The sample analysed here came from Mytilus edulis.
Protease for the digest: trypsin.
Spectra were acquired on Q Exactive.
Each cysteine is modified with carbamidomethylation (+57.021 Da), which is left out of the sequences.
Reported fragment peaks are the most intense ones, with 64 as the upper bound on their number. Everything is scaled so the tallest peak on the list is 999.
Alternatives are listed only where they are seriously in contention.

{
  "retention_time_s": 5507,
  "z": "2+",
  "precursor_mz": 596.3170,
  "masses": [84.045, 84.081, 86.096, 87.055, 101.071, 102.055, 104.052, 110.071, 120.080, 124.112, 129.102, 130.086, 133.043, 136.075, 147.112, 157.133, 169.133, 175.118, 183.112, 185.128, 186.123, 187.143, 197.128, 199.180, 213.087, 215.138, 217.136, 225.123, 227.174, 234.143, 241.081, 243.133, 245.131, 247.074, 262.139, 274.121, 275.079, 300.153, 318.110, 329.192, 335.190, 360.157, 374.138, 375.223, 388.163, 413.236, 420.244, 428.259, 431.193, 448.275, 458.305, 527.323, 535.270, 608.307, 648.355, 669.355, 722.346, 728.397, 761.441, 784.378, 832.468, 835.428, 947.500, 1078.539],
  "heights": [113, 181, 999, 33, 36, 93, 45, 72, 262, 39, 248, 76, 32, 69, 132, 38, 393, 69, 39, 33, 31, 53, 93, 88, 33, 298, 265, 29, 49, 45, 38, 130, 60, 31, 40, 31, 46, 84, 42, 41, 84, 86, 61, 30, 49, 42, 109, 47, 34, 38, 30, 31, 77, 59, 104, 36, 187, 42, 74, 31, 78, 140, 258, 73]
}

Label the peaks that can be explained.
y1 +K (147.112), y4 +SSV (420.244), y5 +D (535.270), y6 +I (648.355), y7 +L (761.441), y8 +A (832.468), y9 +D (947.500), y10 +M (1078.539), b2 +LM (245.131), b3 +D (360.157), b4 +A (431.193), y1-18 (129.102), y1-17 (130.086), a2 (217.136), internal-DAL (300.153), internal-MDA (318.110), internal-DALI (413.236), imm(K-17) (84.081), imm(L/I) (86.096), imm(M) (104.052)

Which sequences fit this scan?
* LMDALIDSSVK (near certain, 99%)

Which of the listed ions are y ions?
y1, y4, y5, y6, y7, y8, y9 and y10.

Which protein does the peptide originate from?
ABCG8 (MEDL_32609, A0A8S3SLC7), residues 1363 to 1373; number of other genes with the same peptide: 1.

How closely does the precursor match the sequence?
Calculation gives m/z 596.3181, hence an error of -1.9 ppm.